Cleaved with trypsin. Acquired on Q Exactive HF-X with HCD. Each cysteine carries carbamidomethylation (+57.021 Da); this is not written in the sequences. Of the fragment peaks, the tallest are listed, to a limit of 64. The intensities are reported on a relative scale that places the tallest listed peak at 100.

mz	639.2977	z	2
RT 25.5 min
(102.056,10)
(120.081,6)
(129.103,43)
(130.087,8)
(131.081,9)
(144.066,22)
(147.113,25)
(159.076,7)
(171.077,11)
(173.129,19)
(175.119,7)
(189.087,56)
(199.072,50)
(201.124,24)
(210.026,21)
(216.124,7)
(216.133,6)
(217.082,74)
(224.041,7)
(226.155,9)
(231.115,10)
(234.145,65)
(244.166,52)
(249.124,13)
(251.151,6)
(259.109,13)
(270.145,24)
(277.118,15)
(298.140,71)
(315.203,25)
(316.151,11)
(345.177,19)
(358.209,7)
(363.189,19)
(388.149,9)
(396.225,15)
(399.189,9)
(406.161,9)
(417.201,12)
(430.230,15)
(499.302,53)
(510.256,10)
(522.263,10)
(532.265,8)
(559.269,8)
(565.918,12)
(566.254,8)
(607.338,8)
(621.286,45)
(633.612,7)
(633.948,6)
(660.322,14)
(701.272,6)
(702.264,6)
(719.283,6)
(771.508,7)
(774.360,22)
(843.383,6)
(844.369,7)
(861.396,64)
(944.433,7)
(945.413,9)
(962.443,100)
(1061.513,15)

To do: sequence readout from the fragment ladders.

Precursor m/z = 639.2977, charge = 2+, neutral mass = 1276.581 Da.

Series: y; read from: C-terminus; start: water plus a proton (19.018):
y1 147.113: +128.095 = K
y2 244.166: +97.053 = P
y3 315.203: +71.037 = A
y4 430.230: +115.027 = D
y5 559.269: +129.039 = E
y6 660.322: +101.053 = T
y7 774.360: +114.038 = N
y8 861.396: +87.036 = S
y9 962.443: +101.047 = T
y10 1061.513: +99.070 = V
From the last y ion to the whole peptide (MH+): 216.08 = possibly D + T, or E + S (order not shown)

From a start of one proton (1.007), the b ions read from the N-terminal end:
b2 217.082: +216.075 = possibly D + T, or E + S (order not shown)
b3 316.151: +99.069 = V
b4 417.201: +101.050 = T

That gives <216.075>VTSNTEDAPK; these steps do not settle the rest.

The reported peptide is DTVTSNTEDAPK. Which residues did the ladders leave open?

DT weighs 216.075, for the gap of 216.075.
Total: 1276.578 Da calculated, 1276.581 Da from the precursor.

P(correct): 99%
What each peak is: y1 at 147.113, y2 at 244.166, y3 at 315.203, y4 at 430.230, y5 at 559.269, y6 at 660.322, y7 at 774.360, y8 at 861.396, y9 at 962.443, y10 at 1061.513, b2 at 217.082, b3 at 316.151, b4 at 417.201, y1-H2O at 129.103, y1-NH3 at 130.087, y2-H2O at 226.155, y8-H2O at 843.383, y8-NH3 at 844.369, y9-H2O at 944.433, y9-NH3 at 945.413, b2-H2O at 199.072, b3-H2O at 298.140, b4-H2O at 399.189, a2 at 189.087, int. TV-CO at 173.129, int. TV at 201.124, E immonium at 102.056